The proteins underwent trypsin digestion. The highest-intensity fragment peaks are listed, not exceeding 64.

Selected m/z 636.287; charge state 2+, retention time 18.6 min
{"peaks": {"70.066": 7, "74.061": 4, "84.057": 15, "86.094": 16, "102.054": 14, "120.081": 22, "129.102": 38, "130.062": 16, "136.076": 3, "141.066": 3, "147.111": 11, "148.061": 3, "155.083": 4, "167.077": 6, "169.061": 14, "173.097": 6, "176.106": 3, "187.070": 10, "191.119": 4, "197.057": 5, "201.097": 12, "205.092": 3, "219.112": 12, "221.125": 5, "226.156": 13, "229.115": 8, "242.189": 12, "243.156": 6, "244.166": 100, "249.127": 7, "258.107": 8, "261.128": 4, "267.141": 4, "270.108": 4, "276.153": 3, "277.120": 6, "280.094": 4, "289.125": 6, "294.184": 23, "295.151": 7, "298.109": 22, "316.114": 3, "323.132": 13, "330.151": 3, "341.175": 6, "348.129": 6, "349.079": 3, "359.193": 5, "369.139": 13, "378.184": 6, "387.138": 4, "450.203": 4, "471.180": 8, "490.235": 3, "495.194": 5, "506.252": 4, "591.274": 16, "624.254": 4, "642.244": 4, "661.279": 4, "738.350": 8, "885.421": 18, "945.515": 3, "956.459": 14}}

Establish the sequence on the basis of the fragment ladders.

The neutral mass calculated from the precursor m/z 636.287 and charge 2+ is 1270.559 Da.

y ladder as read from the C-terminus, with water plus a proton (19.018) as the base:
y1 147.111: +128.093 = K
y2 244.166: +97.055 = P
y3 359.193: +115.027 = D
y4 490.235: +131.042 = M
y5 591.274: +101.039 = T
y6 738.350: +147.076 = F
y7 885.421: +147.071 = F
y8 956.459: +71.038 = A
MH+ exceeds the last y ion by 315.11, corresponding to maybe E + W; order not shown

Starting from a proton (1.007), the b series reads from the N-terminus:
b(n) 187.070: +186.063 = maybe W, or A + D, or E + G; order not shown
b(n) 316.114: +129.044 = E

These steps get as far as <186.063>EAFFTMDPK, leaving the gaps open.

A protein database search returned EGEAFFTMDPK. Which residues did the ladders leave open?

186.063: EG, 186.064 by calculation
Its calculated mass is 1270.554 Da, and the precursor gives 1270.559.

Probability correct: 0.99
Fragment matches:
244.166: y2
129.102: y1-H2O
120.081: imm F
298.109: b3-H2O
885.421: y7
591.274: y5
169.061: b2-H2O
102.054: a1
956.459: y8
369.139: b4-H2O
226.156: y2-H2O
219.112: int(AF)
147.111: y1
187.070: b2
738.350: y6
258.107: int(GEA)
70.066: imm P
249.127: int(FT)
348.129: int(TMD)
221.125: int(FT-CO)
359.193: y3
495.194: int(FTMD)
191.119: int(AF-CO)
74.061: imm T
316.114: b3
490.235: y4